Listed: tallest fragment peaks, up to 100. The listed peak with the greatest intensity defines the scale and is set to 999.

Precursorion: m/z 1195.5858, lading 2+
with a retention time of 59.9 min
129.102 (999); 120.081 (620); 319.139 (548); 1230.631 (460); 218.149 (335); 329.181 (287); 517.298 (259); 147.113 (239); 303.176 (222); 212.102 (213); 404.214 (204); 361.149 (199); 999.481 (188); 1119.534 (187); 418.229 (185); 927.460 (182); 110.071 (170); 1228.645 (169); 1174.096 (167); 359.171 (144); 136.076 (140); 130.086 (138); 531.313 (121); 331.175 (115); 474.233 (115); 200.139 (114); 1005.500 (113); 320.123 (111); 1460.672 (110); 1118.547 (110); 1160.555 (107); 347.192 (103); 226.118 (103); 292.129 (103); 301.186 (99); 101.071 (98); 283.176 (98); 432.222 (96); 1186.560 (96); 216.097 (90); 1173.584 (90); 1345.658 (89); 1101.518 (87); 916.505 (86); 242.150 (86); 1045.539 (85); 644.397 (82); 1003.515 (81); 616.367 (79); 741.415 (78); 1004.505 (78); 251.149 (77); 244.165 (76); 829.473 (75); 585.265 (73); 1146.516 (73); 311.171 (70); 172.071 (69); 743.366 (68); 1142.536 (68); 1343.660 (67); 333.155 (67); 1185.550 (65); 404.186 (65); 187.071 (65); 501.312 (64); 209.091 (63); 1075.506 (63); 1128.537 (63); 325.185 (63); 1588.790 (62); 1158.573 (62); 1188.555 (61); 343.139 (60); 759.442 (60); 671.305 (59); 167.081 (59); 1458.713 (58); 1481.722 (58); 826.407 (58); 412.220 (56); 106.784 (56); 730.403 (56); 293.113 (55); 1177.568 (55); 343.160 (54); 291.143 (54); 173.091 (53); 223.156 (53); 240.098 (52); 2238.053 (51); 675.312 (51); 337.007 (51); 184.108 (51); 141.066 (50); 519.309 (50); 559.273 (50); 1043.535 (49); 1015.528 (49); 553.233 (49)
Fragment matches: Imm-Q 101.07 | Imm-F 120.08 | y1-H2O 129.10 | y1-NH3 130.09 | y1 147.11 | y2-H2O 200.14 | y2 218.15 | y3-H2O 329.18 | a3 333.16 | b3-H2O 343.14 | y3 347.19 | b3 361.15 | y4 404.21 | b4 474.23 | y5 517.30 | b5-NH3 585.27 | y6 616.37 | y7 730.40 | y19 2+ 1015.53 | b9 1045.54 | b10-H2O 1142.54 | b10 1160.56 | y12 1230.63 | y13 1345.66 | y14 1460.67 | y15 1588.79
Peptide candidates:
#1 [Acetyl]-NGFIQSLKDDPSQSTNVLGEAK (0.70)
Precursor neutral mass: 2389.157 Da

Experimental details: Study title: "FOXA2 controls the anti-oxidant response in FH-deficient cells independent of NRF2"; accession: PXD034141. Sample species: Mus musculus. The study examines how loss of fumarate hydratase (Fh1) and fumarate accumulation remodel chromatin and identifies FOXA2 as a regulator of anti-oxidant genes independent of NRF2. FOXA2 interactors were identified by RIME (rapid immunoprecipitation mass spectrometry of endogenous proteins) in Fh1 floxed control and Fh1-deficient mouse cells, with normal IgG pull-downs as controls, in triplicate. enzyme=trypsin. Fragmentation by HCD; spectra measured on Q Exactive HF.